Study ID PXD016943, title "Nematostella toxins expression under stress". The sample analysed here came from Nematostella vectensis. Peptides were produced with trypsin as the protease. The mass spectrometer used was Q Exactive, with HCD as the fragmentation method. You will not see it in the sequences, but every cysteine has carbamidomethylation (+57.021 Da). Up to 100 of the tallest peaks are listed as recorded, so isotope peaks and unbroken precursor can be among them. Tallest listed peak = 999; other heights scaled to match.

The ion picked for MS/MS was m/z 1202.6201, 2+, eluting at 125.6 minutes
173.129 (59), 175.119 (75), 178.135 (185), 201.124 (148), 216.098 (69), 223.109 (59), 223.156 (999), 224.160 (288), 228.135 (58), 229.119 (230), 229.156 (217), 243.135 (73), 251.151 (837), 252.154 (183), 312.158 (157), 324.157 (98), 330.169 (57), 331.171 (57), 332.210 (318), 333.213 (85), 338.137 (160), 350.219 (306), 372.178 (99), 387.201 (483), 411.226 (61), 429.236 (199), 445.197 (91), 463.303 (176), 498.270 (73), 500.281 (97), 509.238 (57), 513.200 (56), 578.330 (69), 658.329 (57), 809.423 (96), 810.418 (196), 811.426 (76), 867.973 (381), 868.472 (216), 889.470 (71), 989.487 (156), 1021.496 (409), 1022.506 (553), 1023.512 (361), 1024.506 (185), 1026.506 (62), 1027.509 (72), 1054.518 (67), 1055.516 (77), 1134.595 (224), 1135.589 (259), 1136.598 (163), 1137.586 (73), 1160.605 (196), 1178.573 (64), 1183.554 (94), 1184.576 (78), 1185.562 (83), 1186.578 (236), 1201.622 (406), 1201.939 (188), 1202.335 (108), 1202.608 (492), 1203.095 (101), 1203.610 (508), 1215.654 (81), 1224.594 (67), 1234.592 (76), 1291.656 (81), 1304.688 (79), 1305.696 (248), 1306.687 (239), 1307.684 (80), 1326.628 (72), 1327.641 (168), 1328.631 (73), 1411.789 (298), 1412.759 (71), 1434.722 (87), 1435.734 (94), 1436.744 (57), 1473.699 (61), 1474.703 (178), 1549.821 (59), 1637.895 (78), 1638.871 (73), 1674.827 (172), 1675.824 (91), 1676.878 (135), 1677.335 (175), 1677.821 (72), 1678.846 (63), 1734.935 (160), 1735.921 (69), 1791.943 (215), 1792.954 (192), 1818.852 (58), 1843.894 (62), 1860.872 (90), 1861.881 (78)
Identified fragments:
175.12,y1
387.20,y3
500.28,y4
989.49,y9
1215.65,y11
1411.79,y13
1637.90,y15
1734.94,y16
867.97,y16^2
1791.94,y17
338.14,b3
223.11,a2
1202.61,prec^2
868.47,y16^2+i
1792.95,y17+i
Candidate sequences:
- SYSFQGPPEPVLLDSSSILPDR, probability 0.85
Calculated mass: 2403.1958 Da; Source protein: Protein transport protein SEC23 (NEMVEDRAFT_v1g187740, A7SB00); Position in protein: 628-649; Neutral mass: 2403.226 Da